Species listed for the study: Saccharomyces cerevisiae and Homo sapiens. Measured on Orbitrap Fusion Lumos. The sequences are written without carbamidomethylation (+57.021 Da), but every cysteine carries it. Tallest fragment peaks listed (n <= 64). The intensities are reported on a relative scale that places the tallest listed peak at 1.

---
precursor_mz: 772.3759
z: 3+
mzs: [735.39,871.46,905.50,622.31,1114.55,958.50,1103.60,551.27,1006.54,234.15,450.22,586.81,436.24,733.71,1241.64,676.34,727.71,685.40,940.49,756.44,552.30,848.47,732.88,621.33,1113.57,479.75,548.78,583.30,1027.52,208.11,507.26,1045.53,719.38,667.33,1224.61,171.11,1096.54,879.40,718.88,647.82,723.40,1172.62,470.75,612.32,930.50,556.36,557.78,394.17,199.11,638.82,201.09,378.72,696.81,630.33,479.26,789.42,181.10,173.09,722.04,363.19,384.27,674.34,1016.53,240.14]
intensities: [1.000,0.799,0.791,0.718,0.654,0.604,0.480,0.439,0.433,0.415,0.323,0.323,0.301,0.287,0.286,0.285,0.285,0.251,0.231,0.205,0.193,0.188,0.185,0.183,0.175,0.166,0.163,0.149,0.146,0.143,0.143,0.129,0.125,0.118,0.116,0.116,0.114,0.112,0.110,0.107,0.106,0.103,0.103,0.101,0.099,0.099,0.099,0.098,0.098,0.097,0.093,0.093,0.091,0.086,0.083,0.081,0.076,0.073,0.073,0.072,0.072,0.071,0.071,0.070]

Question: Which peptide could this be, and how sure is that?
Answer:
#1 RKVTAEADSSS[Phospho]PTGILATSESK (0.98)

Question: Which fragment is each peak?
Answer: 171.11: internal GI; 173.09: y3-H2O(2+); 181.10: internal PT-H2O; 199.11: internal PT; 201.09: internal AE; 234.15: y2; 363.19: y3; 378.72: b7(2+); 384.27: b3; 436.24: b8(2+); 450.22: y4; 470.75: b9-H2O(2+); 479.75: b9(2+); 551.27: y5; 552.30: y11(2+); 556.36: b5; 557.78: b11-H3PO4(2+); 586.81: y12-H3PO4(2+); 622.31: y6; 630.33: y13-H3PO4(2+); 685.40: b6; 696.81: b13-H2O(2+); 735.39: y7; 756.44: b7; 848.47: y8; 871.46: b8; 905.50: y9; 930.50: a9; 940.49: b9-H2O; 958.50: b9; 1006.54: y10; 1027.52: b10-H2O; 1045.53: b10; 1103.60: y11; 1114.55: b11-H3PO4; 1172.62: y12-H3PO4

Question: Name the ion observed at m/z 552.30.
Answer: m/z 552.30 is labelled y11(2+), which refers to the last 11 residues (PTGILATSESK), charge 2+.

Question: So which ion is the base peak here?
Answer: The signal at m/z 735.39 is annotated y7: the last 7 residues (LATSESK), charge 1+.

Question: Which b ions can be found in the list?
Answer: b3, b5, b6, b7, b8, b9 and b10.

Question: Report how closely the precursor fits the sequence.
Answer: Using the theoretical m/z of 772.3757, one obtains an error of +0.2 ppm.